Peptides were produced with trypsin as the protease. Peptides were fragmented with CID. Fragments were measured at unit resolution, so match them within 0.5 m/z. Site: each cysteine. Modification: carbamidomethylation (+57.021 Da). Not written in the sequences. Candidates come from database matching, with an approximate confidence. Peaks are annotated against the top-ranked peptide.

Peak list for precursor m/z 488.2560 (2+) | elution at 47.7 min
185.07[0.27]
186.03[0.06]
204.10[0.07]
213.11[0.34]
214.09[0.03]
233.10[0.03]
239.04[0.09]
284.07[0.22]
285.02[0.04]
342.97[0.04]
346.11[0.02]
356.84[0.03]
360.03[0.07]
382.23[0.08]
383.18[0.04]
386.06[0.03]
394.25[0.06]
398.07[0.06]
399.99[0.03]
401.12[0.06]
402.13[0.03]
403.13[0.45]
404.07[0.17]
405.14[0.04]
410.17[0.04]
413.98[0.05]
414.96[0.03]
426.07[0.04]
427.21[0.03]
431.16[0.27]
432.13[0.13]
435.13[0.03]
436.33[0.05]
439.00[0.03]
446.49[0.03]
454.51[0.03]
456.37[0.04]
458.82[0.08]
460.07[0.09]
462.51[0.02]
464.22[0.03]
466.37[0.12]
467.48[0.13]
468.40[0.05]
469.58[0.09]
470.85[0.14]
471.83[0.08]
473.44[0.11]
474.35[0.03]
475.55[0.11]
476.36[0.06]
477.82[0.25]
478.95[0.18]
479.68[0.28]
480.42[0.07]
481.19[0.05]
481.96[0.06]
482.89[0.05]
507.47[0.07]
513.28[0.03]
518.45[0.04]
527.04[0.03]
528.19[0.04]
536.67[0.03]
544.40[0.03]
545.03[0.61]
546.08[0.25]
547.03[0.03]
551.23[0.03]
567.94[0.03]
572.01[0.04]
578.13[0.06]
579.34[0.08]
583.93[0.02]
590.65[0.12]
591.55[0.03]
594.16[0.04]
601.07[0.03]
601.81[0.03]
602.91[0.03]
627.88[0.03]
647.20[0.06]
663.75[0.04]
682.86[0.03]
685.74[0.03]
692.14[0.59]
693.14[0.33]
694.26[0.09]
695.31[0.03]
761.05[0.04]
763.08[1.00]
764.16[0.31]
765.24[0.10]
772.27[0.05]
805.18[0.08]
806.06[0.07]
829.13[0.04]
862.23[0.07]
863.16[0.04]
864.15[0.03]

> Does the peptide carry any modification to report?
Negative.

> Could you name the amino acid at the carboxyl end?
It is glutamine (Q).

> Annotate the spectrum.
y6: 763.08
y4: 545.03
y5: 692.14
b2: 213.11
y5 iso1: 693.14
y6 iso1: 764.16
a2: 185.07
b4: 431.16
y4 iso1: 546.08
b3 or y2: 284.07
y7: 862.23
y3: 398.07
b5: 578.13
y7 iso1: 863.16

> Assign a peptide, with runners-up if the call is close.
LVAFFNHQ
Reliability: high, 98%

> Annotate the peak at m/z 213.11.
m/z 213.11 is labelled b2, which refers to the first 2 residues (LV), charge 1+.

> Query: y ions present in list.
y3, y4, y5, y6 and y7.

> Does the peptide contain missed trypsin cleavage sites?
Zero missed sites.

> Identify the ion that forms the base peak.
The peak at m/z 763.08 comes from y6, that is, the last 6 residues (AFFNHQ), charge 1+.